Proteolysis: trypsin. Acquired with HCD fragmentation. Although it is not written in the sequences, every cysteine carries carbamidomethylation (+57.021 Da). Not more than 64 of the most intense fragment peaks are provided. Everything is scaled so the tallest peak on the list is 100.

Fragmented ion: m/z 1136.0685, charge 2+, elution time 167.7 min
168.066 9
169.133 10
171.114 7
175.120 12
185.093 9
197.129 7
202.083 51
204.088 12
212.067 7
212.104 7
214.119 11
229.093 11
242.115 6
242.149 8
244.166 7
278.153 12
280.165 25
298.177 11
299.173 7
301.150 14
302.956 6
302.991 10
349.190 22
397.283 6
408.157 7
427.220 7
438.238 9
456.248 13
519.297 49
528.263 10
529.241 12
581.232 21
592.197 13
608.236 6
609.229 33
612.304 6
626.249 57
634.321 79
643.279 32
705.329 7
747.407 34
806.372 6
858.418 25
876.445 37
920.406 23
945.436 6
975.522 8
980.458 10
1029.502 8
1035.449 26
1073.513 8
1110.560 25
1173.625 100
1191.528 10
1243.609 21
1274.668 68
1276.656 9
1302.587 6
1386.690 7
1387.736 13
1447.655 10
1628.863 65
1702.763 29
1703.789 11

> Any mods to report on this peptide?
Yes, namely deamidation on N17.

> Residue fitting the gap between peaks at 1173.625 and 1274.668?
The two peaks differ by 101.043; this matches threonine (T), residue mass 101.048.

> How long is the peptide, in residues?
22 amino acid residues.

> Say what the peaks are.
278.153 y2 +MK | 349.190 y3 +A | 519.297 y5 +GL | 634.321 y6 +N[+0.9840] | 747.407 y7 +L | 876.445 y8 +E | 975.522 y9 +V | 1173.625 y11 +PT | 1274.668 y12 +T | 1387.736 y13 +I | 1628.863 y16 +PGS | 202.083 b2 +SN | 301.150 b3 +V | 529.241 b5 +NN | 643.279 b6 +N | 626.249 b6-NH3 | 980.458 b10-NH3 | 171.114 GL internal | 212.104 NP internal | 214.119 NV internal | 229.093 NN internal | 242.115 PGS internal | 242.149 GLA internal | 280.165 PTV-H2O internal | 298.177 PTV internal | 427.220 PTVE internal | 456.248 PGSIT internal

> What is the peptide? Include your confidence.
SNVNNNPGSITPTVELN[+0.9840]GLAMK
Chance of being right: 0.99

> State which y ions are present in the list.
y2, y3, y5, y6, y7, y8, y9, y11, y12, y13 and y16.

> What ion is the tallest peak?
The ion observed at m/z 1173.625 is y11. It represents the last 11 residues (PTVELNGLAMK), charge 1+.

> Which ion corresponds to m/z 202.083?
You are looking at b2 at m/z 202.083, which corresponds to the first 2 residues (SN), charge 1+.

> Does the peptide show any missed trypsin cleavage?
Missed sites: 0.